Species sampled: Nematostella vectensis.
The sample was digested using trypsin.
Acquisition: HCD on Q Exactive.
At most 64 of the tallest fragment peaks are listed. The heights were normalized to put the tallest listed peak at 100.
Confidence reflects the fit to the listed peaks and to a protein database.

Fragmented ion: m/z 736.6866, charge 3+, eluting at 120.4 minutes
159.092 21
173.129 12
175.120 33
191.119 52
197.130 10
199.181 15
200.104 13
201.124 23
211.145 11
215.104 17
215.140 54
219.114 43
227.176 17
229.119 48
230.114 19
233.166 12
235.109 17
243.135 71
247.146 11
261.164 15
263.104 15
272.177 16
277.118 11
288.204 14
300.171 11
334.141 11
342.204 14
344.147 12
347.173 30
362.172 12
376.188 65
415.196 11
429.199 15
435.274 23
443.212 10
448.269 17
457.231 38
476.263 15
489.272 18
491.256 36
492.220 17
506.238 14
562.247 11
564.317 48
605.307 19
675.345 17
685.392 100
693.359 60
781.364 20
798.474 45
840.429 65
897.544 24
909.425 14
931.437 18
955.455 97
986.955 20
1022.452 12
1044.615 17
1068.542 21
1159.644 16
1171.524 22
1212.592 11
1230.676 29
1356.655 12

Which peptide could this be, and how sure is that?
FAQFDKDGSGSLDFEEFLR (firm)

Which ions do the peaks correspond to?
175.12 (y1), 191.12 (a2), 219.11 (b2), 288.20 (y2), 347.17 (b3), 376.19 (LDF internal), 435.27 (y3), 564.32 (y4), 675.35 (y5-H2O), 693.36 (y5), 840.43 (y6), 931.44 (y16 2+), 955.46 (y7), 986.96 (y17-NH3 2+), 1068.54 (y8), 1212.59 (y10), 1356.66 (y12)

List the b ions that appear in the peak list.
b2 and b3.

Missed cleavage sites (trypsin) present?
1 altogether: after K6.

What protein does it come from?
EF-hand domain-containing protein (NEMVEDRAFT_v1g131227, A7STK5), residues 85 to 103.